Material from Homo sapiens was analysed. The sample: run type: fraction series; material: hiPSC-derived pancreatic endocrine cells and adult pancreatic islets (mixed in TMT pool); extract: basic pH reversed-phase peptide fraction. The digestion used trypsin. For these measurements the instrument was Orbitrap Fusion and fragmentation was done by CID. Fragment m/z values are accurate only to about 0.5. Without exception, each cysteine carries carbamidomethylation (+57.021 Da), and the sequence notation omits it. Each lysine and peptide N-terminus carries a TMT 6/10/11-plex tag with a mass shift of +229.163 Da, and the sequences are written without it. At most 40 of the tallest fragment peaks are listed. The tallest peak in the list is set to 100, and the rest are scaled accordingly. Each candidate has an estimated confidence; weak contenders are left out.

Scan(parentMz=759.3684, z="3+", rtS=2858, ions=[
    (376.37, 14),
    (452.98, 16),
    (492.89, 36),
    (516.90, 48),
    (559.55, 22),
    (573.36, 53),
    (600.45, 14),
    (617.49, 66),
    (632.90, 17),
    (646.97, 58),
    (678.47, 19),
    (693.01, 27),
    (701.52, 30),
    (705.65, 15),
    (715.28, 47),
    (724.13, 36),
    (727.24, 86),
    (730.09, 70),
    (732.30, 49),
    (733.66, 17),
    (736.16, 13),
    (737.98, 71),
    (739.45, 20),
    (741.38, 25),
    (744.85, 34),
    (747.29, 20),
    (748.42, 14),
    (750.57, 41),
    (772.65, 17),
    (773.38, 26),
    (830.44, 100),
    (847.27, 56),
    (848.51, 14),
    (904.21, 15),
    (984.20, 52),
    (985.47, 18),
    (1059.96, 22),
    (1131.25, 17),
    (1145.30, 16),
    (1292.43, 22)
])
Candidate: REEMEQLFHDDQGGVTR
Match probability: 90%
Other candidates: n/a
Precursor mass error: -0.9 ppm
Bonds covered: 8 of 16
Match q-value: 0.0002
Protein's organism: Homo sapiens
Precursor neutral mass: 2275.083 Da
Order taken from the database: R1-E5, Q12-T16
Fragment matches: 452.98 is b5 2+, 492.89 is y9 2+, 516.90 is b6 2+, 573.36 is b7 2+, 617.49 is y6, 646.97 is b8 2+, 701.52 is b16 3+, 715.28 is b9 2+, 732.30 is y7, 747.29 is a4, 772.65 is b10 2+, 830.44 is b11 2+, 847.27 is y8, 904.21 is b5, 984.20 is y9, 1131.25 is y10, 1145.30 is b7, 1292.43 is b8